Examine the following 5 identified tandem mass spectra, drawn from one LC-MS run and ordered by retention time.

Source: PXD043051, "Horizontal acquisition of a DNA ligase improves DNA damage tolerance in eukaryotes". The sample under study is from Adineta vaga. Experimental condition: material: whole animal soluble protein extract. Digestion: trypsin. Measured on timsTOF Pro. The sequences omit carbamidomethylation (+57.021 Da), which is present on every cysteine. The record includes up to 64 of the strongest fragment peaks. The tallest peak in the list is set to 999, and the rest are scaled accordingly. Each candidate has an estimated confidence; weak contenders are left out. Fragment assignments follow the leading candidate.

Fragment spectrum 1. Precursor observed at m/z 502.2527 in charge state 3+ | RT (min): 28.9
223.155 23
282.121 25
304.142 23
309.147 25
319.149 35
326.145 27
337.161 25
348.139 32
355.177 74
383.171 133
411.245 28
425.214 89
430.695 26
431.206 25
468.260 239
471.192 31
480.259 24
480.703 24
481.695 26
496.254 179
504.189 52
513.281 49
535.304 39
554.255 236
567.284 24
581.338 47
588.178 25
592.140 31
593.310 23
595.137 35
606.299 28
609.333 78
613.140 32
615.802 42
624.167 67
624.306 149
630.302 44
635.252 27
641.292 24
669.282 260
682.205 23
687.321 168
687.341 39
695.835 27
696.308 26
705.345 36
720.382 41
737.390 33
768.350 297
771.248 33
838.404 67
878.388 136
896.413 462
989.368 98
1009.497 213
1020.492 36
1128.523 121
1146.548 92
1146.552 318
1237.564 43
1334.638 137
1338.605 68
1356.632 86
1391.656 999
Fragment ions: y5-18^2+ = 326.145, y3 = 425.214, int. THLQ = 480.259, b5 = 496.254, y4 = 554.255, a6 = 581.338, b6 = 609.333, y10-17^2+ = 615.802, y10^2+ = 624.306, y5 = 669.282, y12-18^2+ = 687.321, b7 = 737.390, y6 = 768.350, y7-18 = 878.388, y7 = 896.413, y8 = 1009.497, y9-18 = 1128.523, y9 = 1146.552, y11 = 1334.638, y12 = 1391.656
Suggested sequence: LGSTHLQVDEYSR 0.99
Formula: C64H101N19O23
Precursor mass error: +3.0 ppm
Backbone bonds with an ion: 10 of 12

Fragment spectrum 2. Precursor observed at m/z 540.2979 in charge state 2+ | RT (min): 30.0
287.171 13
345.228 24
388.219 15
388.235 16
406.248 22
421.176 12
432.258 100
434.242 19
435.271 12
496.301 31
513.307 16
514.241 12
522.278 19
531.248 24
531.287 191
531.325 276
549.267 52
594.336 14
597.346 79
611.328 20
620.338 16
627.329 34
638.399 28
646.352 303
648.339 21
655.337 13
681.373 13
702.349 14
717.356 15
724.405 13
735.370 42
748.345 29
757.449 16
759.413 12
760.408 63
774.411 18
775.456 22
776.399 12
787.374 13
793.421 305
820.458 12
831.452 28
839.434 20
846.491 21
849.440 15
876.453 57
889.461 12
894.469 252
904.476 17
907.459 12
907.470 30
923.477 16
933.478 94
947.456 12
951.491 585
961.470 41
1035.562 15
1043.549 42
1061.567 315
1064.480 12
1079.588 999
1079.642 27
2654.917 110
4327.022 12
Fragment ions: b3 = 287.171, y3 = 345.228, a4 = 406.248, y4 = 432.258, b4 = 434.242, parent-18^2+ = 531.287, y5 = 531.325, b5 = 549.267, a6 = 620.338, y6 = 646.352, b6 = 648.339, b7-18 = 717.356, b7 = 735.370, y7-17 = 776.399, y7 = 793.421, y8-18 = 876.453, y8 = 894.469, y9-18 = 933.478, y9 = 951.491, parent = 1079.588
Suggested sequence: KGTFDVSLGR 0.99
Formula: C47H78N14O15
Precursor mass error: +3.8 ppm
Backbone bonds with an ion: 7 of 9

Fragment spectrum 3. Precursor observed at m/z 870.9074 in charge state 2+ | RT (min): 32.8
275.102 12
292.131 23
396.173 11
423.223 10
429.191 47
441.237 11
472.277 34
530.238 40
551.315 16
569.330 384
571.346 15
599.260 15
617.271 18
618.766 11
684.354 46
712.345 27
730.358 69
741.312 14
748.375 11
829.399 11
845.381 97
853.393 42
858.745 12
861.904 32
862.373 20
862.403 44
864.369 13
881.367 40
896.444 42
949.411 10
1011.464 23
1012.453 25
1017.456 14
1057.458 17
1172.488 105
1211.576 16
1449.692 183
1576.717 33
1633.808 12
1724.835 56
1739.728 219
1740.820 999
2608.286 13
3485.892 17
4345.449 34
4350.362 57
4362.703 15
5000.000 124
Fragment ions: b2-17 = 275.102, b2 = 292.131, int. DPPL = 423.223, b3 = 429.191, y4 = 472.277, b4 = 530.238, y5-18 = 551.315, y5 = 569.330, b5-18 = 599.260, b5 = 617.271, y6 = 684.354, b6-18 = 712.345, b6 = 730.358, b7 = 845.381, parent-18^2+ = 861.904, parent-17^2+ = 862.403, y8 = 896.444, y9 = 1011.464, b9 = 1057.458, b10 = 1172.488, y11 = 1211.576, y13 = 1449.692, parent = 1740.820
Suggested sequence: YQHTSIDPDDPPLDK 0.99
Formula: C76H113N19O28
Precursor mass error: +0.0 ppm
Backbone bonds with an ion: 9 of 14

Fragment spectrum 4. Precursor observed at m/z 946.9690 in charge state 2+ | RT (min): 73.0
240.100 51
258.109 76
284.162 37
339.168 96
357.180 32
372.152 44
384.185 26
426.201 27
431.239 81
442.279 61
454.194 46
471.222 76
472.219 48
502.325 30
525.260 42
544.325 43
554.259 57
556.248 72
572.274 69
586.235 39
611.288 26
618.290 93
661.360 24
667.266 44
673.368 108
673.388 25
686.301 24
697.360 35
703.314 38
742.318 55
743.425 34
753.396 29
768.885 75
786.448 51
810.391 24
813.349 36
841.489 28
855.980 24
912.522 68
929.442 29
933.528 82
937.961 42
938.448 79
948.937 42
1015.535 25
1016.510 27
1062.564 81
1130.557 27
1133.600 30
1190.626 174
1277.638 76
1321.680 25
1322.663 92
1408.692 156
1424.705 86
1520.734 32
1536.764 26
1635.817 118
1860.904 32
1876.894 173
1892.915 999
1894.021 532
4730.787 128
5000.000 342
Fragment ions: b2-18 = 240.100, b2 = 258.109, b3-18 = 339.168, b3 = 357.180, y3 = 431.239, y4 = 544.325, b5-18 = 554.259, b5 = 572.274, y5 = 673.368, b6 = 703.314, b7-18 = 742.318, y13^2+ = 768.885, y6 = 786.448, b8-18 = 813.349, y7 = 933.528, parent-18^2+ = 937.961, parent-17^2+ = 938.448, y8 = 1062.564, y9 = 1133.600, y10 = 1190.626, y11 = 1321.680, y12 = 1408.692, y13 = 1536.764, y14 = 1635.817, parent = 1892.915
Suggested sequence: EQVQSMGAEFLELHFK 0.99
Formula: C85H129N21O26S
Precursor mass error: +5.1 ppm
Backbone bonds with an ion: 12 of 15

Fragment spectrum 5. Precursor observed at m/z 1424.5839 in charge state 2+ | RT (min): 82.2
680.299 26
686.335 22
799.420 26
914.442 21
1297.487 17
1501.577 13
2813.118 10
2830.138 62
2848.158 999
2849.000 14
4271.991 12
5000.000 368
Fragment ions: y6 = 680.299, b6 = 686.335, b7 = 799.420, b8 = 914.442, y12 = 1297.487, y14 = 1501.577, parent = 2848.158
Suggested sequence: LSEQDLIDCSWGFGNNGCDGGEDFR 0.90
Formula: C118H170N34O45S2
Precursor mass error: +1.1 ppm
Backbone bonds with an ion: 6 of 24